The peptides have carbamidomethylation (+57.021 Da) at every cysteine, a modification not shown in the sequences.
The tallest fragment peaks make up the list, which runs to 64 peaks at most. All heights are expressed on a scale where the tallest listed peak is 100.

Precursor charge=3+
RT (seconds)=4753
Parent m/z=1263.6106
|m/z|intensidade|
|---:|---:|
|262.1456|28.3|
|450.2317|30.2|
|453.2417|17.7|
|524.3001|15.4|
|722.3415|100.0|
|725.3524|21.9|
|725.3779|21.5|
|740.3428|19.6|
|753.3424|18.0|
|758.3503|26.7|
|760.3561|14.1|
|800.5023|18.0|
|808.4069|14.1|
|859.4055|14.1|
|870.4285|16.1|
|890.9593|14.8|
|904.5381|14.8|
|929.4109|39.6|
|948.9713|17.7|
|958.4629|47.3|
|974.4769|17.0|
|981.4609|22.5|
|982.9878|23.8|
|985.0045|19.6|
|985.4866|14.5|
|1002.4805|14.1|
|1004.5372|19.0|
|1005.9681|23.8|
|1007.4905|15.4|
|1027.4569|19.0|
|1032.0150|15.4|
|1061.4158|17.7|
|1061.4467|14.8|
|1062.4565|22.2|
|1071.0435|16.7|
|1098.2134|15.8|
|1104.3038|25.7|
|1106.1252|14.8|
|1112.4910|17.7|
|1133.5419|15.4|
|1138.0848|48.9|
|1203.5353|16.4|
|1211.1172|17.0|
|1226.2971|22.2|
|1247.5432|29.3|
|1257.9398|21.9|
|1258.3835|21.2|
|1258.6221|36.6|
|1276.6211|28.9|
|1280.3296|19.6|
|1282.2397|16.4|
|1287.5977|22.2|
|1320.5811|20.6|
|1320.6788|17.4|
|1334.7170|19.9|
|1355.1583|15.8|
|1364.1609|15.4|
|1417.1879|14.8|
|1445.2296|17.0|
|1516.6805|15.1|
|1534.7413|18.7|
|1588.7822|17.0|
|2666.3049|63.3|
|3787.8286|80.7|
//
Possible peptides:
* GCPGTATITVDEPAPIVVDAPLVTQYVCAAGTNTSSR (confidence 60%)
Measured neutral mass: 3787.810 Da
Explained peaks: 450.23: y4; 722.34: y7; 1005.97: y19++; 758.35: b8; 859.41: b9; 958.46: b10; 2666.30: b26; 740.34: b8-H2O; 1257.94: parent-NH3+++

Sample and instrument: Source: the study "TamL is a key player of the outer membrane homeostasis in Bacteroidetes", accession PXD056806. The sample was obtained from Flavobacterium johnsoniae. Conditions of this sample: medium: CYE medium. Proteolytic enzyme: trypsin. Acquired on timsTOF Pro.